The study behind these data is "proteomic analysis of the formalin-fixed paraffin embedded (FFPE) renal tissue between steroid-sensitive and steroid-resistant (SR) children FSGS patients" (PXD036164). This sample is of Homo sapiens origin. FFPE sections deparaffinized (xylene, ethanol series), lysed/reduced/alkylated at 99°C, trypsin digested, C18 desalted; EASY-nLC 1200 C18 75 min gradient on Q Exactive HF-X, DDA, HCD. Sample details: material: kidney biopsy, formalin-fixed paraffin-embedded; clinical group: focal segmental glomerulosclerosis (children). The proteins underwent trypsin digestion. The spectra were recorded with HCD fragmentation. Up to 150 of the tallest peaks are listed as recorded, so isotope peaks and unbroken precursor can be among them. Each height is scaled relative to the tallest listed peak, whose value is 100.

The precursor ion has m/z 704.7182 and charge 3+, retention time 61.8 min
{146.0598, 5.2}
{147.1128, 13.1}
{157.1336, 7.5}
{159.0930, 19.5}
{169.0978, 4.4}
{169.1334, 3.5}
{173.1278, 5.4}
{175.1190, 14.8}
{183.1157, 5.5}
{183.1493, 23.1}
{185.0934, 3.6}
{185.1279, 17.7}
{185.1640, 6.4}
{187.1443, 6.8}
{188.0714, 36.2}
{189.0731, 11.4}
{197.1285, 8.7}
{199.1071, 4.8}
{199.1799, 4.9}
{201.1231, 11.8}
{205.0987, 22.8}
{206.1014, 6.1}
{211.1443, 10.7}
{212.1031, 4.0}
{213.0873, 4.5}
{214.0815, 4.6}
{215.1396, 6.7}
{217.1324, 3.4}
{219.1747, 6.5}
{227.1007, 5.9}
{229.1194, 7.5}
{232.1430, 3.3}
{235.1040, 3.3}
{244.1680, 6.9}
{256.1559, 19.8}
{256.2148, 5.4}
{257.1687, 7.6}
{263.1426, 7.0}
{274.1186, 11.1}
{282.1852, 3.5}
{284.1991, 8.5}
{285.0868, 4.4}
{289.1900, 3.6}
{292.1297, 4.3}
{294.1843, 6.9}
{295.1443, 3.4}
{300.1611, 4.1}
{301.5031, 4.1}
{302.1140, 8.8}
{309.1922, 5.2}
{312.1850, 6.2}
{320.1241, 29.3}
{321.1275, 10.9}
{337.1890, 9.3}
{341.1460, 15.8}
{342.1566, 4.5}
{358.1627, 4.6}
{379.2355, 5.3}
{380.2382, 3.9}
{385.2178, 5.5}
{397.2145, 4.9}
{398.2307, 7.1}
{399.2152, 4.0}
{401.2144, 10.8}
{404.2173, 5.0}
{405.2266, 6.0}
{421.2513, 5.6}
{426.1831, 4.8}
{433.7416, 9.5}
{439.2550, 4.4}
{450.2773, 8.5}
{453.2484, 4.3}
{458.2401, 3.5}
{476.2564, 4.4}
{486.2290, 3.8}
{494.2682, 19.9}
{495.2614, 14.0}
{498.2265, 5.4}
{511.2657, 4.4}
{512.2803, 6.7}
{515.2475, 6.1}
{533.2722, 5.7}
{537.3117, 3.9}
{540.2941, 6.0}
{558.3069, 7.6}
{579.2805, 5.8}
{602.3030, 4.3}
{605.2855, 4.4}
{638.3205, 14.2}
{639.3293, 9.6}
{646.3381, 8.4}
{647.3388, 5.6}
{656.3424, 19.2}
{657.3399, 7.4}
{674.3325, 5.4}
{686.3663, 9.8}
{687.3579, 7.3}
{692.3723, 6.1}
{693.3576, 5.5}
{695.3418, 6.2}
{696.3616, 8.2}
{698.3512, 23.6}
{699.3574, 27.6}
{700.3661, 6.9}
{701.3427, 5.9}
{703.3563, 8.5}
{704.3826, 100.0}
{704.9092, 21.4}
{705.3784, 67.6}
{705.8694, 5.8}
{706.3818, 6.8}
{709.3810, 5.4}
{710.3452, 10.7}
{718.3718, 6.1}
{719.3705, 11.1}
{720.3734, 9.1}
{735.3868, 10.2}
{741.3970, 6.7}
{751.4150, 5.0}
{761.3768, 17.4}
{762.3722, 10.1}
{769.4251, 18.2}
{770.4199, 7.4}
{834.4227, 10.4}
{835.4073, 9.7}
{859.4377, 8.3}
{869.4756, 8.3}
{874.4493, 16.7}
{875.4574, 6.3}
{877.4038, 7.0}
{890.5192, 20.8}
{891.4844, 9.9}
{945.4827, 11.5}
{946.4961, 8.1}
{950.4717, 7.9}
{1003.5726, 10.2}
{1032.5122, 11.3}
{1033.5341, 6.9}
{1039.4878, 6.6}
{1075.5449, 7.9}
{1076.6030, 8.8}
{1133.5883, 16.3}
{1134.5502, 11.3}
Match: (cam)-ILNNSGLPITSAIDLEDAAK, probability 65%
Precursor neutral mass: 2111.133 Da
Assigned peaks: y1 147.1128, y3 289.1900, y4 404.2173, y6 646.3381, y7 761.3768, y8 874.4493, y9 945.4827, y10 1032.5122, y11 1133.5883, b2 284.1991, b4 512.2803, b6 656.3424, b7 769.4251, y2-17 201.1231, y5-18 515.2475, b4-18 494.2682, b4-17 495.2614, b6-18 638.3205, b7-18 751.4150, internal DLE 358.1627, b6-18 13C 639.3293, y6 13C 647.3388, b6 13C 657.3399, y8 13C 875.4574